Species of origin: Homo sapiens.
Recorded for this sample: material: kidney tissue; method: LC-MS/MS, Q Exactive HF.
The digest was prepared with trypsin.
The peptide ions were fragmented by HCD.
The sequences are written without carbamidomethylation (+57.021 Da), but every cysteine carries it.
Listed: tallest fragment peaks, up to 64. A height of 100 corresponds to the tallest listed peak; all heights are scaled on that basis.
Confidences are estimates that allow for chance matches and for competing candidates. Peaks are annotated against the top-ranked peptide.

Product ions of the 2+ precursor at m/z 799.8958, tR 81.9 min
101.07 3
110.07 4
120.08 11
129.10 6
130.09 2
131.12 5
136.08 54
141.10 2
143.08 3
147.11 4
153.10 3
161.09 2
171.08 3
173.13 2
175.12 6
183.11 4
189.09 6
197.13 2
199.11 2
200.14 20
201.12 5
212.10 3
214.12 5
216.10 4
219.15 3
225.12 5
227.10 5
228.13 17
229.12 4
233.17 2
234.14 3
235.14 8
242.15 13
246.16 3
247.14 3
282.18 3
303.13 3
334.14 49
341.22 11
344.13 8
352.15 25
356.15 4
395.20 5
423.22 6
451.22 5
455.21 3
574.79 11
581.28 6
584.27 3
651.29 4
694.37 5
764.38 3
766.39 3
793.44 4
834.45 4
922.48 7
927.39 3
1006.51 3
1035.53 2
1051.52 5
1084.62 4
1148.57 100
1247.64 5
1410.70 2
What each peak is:
mz,ion
1148.57,y9
136.08,immonium Y
334.14,b3-H2O
352.15,b3
574.79,y9++
922.48,y7
423.22,a4
175.12,y1
189.09,b2
581.28,y4
1051.52,y8
1247.64,y10
694.37,y5
227.10,internal PE
201.12,internal EV-CO
395.20,y3
451.22,b4
356.15,internal PEE
793.44,y6
229.12,internal EV
455.21,internal VPEE
171.08,b2-H2O
161.09,a2
199.11,internal PE-CO
1410.70,y11
197.13,internal VP
What it could be:
1. TSYVPEEVLWGYR | 99%
Modifications: none
Cleavages seen: 10 of 12
Precursor neutral mass: 1597.777 Da